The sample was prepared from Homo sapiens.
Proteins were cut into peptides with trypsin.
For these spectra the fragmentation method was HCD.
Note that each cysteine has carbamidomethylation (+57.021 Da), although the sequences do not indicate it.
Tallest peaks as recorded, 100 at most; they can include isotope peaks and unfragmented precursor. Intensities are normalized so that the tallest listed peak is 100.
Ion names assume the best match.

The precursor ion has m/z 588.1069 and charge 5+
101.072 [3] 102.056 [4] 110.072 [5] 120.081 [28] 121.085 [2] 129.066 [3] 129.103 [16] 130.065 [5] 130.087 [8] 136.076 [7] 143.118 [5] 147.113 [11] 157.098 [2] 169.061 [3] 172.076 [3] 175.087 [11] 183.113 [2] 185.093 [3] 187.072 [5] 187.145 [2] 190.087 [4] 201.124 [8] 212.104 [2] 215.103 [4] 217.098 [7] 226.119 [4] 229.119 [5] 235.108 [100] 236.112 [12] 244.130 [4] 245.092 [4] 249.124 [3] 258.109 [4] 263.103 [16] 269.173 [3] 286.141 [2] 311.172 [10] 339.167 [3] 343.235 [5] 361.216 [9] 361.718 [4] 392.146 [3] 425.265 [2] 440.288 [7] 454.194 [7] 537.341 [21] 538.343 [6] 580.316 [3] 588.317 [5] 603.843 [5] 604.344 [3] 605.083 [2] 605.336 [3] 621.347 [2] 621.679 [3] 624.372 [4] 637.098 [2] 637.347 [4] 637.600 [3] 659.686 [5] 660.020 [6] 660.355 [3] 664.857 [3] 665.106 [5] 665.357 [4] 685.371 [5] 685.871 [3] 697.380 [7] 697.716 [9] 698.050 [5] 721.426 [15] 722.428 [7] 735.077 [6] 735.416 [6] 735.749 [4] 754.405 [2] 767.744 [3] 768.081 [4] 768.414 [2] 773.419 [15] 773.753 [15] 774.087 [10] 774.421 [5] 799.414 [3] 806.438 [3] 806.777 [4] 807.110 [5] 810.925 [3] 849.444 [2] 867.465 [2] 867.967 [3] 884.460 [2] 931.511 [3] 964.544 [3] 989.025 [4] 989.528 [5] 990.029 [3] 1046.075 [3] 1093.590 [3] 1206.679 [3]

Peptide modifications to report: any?
Negative.

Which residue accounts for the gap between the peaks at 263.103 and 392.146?
The gap comes to 129.043. The residue that fits is glutamate (E), residue mass 129.043.

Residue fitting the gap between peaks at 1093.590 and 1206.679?
A gap of 113.089 fits leucine or isoleucine (L/I), residue mass 113.084.

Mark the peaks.
147.113  y1
343.235  y3
440.288  y4
537.341  y5
269.173  y5(2+)
624.372  y6
721.426  y7
361.216  y7(2+)
425.265  y8(2+)
964.544  y9
1093.590  y10
1206.679  y11
603.843  y11(2+)
685.371  y12(2+)
810.925  y14(2+)
867.465  y15(2+)
931.511  y16(2+)
621.347  y16(3+)
989.025  y17(2+)
659.686  y17(3+)
697.380  y18(3+)
735.077  y19(3+)
773.419  y20(3+)
806.438  y21(3+)
263.103  b2
392.146  b3
129.103  y1-H2O
130.087  y1-NH3
245.092  b2-H2O
235.108  a2
101.072  GA-CO internal
129.066  GA internal
157.098  PS-CO internal
169.061  EG-H2O internal
185.093  PS internal
187.072  EG internal
201.124  DL-CO internal
215.103  VD internal
229.119  DL internal
244.130  DK internal
258.109  EGA internal
286.141  AVD internal
102.056  Imm-E
110.072  Imm-H
120.081  Imm-F
136.076  Imm-Y
121.085  Imm-F+i
236.112  a2+i
361.718  y7(2+)+i
538.343  y5+i
604.344  y11(2+)+i
621.679  y16(3+)+i
660.020  y17(3+)+i
660.355  y17(3+)+2i
685.871  y12(2+)+i
697.716  y18(3+)+i
698.050  y18(3+)+2i
722.428  y7+i
735.416  y19(3+)+i
735.749  y19(3+)+2i
773.753  y20(3+)+i
774.087  y20(3+)+2i
774.421  y20(3+)+3i
806.777  y21(3+)+i
807.110  y21(3+)+2i
867.967  y15(2+)+i
989.528  y17(2+)+i
990.029  y17(2+)+2i

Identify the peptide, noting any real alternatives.
DFEGAVDLLDKLNHYLEDKPSPPPVK - confident, 99%

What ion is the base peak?
The annotation at m/z 235.108 is a2, which stands for the first 2 residues (DF), charge 1+, minus CO.

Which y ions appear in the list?
y1, y3, y4, y5, y6, y7, y8, y9, y10, y11, y12, y14, y15, y16, y17, y18, y19, y20 and y21.